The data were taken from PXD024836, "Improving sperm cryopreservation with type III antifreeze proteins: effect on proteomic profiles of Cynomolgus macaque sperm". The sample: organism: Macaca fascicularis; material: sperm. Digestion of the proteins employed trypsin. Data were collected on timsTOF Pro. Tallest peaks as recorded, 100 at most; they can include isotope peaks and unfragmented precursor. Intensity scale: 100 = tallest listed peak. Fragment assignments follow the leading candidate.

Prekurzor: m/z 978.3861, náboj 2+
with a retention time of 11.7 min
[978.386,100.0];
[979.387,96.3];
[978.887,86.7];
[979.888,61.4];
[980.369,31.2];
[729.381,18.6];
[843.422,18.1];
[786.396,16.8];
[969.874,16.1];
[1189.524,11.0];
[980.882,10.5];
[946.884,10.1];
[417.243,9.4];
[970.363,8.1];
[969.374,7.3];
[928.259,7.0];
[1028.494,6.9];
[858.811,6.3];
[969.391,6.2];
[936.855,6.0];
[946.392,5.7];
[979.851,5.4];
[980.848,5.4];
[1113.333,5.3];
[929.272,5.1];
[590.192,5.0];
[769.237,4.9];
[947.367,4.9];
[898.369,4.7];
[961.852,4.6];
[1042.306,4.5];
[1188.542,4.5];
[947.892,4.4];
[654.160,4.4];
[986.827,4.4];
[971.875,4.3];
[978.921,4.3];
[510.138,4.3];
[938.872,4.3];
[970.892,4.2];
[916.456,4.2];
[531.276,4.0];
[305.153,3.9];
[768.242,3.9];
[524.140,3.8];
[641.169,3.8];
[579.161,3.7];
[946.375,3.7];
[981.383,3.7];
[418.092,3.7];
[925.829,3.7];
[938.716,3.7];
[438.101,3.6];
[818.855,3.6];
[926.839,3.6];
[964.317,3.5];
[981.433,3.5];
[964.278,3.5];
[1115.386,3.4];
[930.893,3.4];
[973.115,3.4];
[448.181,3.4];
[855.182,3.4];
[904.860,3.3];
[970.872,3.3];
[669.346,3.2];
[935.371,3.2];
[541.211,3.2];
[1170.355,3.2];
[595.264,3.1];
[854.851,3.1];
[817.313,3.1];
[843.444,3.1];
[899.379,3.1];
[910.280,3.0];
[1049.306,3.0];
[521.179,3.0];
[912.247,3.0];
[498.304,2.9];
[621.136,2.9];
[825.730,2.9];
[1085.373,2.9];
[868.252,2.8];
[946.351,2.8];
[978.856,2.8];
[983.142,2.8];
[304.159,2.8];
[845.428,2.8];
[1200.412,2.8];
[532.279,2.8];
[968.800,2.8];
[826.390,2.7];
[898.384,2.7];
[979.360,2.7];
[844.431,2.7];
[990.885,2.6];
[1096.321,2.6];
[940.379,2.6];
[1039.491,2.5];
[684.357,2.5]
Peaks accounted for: 304.159 is y2+, 417.243 is y3+, 418.092 is b3-NH3+, 448.181 is internal-NSM[Oxidation]V, 521.179 is internal-M[Oxidation]VC[Carbamidomethyl]N, 531.276 is y4+, 532.279 is y4+ iso1, 729.381 is y6+, 768.242 is b6+, 786.396 is y7+, 826.390 is y8-NH3+, 843.422 is y8+, 844.431 is y8+ iso1, 845.428 is y8+ iso2, 898.384 is y16++, 910.280 is b7-H2O+, 928.259 is b7+, 969.391 is prec-H2O++, 969.874 is prec-NH3++, 978.386 is prec++, 978.887 is prec++ iso1, 979.387 is prec++ iso2, 979.888 is prec++ iso3, 1028.494 is y10+, 1042.306 is b8+, 1096.321 is b9-NH3+, 1113.333 is b9+, 1170.355 is b10+, 1188.542 is y11+
ID: C[Carbamidomethyl]C[Carbamidomethyl]NSM[Oxidation]VC[Carbamidomethyl]NAGGPTNLER (prob. 0.99)
Share of listed intensity explained: 61%
Bonds covered: 10 of 16
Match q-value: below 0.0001
Precursor neutral mass: 1954.758 Da
Order not shown by the fragments: C2-V6, P12-T13, E16-R17